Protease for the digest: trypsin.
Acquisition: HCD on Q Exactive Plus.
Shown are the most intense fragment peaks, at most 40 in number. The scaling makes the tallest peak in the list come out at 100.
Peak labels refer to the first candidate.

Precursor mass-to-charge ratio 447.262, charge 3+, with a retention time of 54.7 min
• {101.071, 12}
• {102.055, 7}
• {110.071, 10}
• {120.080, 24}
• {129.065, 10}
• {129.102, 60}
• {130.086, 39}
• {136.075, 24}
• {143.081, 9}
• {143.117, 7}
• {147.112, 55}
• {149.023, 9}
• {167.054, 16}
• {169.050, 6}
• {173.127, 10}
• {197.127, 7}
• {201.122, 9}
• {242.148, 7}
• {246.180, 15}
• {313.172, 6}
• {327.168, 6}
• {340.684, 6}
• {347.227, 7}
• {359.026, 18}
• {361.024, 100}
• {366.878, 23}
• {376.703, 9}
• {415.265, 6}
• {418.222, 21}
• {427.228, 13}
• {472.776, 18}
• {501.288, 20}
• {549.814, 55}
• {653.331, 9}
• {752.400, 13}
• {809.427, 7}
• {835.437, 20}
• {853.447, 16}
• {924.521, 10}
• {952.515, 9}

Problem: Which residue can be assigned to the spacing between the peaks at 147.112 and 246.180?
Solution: For a gap of 99.068, the match is valine (V), with residue mass 99.068.

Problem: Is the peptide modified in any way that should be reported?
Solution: Yes, list deamidation on N6.

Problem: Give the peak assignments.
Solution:
y1 +K 147.112
y2 +V 246.180
y3 +T 347.227
y8²⁺ 415.265
y9²⁺ +N[Deamidated] 472.776
y10²⁺ +G 501.288
y11²⁺ +P 549.814
y11³⁺ 366.878
b2 +GA 129.065
b3 +I 242.148
y1-H2O 129.102
y1-NH3 130.086
a2 101.071

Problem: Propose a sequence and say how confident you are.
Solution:
1) GAIPGN[Deamidated]RGGIVTVK (confidence 98%)